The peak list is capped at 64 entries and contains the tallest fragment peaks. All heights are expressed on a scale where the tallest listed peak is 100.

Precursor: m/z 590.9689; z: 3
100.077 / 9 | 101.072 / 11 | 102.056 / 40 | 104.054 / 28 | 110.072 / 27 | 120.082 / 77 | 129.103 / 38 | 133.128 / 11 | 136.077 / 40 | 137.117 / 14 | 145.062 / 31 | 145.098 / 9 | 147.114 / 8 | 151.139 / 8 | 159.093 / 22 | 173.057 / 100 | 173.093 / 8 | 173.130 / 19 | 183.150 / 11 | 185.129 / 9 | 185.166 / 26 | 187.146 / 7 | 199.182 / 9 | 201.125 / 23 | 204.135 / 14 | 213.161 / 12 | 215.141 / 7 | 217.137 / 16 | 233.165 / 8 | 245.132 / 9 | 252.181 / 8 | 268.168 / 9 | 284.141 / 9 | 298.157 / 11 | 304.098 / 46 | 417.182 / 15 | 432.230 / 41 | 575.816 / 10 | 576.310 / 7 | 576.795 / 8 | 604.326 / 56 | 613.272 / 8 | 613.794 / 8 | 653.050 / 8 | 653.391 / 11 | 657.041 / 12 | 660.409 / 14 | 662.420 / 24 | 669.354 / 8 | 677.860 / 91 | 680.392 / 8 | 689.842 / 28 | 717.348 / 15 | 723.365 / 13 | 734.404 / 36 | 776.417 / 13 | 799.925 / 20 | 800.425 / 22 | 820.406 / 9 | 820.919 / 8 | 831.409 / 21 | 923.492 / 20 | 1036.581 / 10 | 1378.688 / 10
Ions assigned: 147.114 is y1 +K; 204.135 is y2 +G; 432.230 is y4 +PM; 723.365 is y7 +PGH; 575.816 is y11^2; 604.326 is y12^2 +G; 677.860 is y13^2 +F; 734.404 is y14^2 +L; 799.925 is y15^2 +M; 173.057 is b1 +(carb)-E; 304.098 is b2 +M; 417.182 is b3 +L; 129.103 is y1-H2O; 145.062 is a1; 173.130 is int(SL-CO); 185.129 is int(LA); 201.125 is int(SL); 217.137 is int(ML-CO); 245.132 is int(ML); 102.056 is immonium E; 104.054 is immonium M; 110.072 is immonium H; 120.082 is immonium F; 800.425 is y15^2+i
Putative peptide: (carb)-EMLFGSLARPGHPMGK - very high, 99%
Monoisotopic mass: 1769.8705 Da
Bond coverage: 9 of 15
From protein: Nardilysin (NRDC, O43847)
Position in protein: 327-342
Taxon: Homo sapiens
Observed mass: 1769.885 Da
Residues the ladder does not order: S6-R9, P10-H12, P13-M14

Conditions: The sample is from Homo sapiens. Recorded for this sample: extract: whole proteome; method: triplex SILAC (light/medium/heavy), basic reversed-phase fractionation, Q Exactive; silac mix: light DMSO, medium lenalidomide 1 uM, heavy lenalidomide 10 uM; fraction: 21. Peptides were produced with trypsin as the protease. Which fragmentation method? HCD.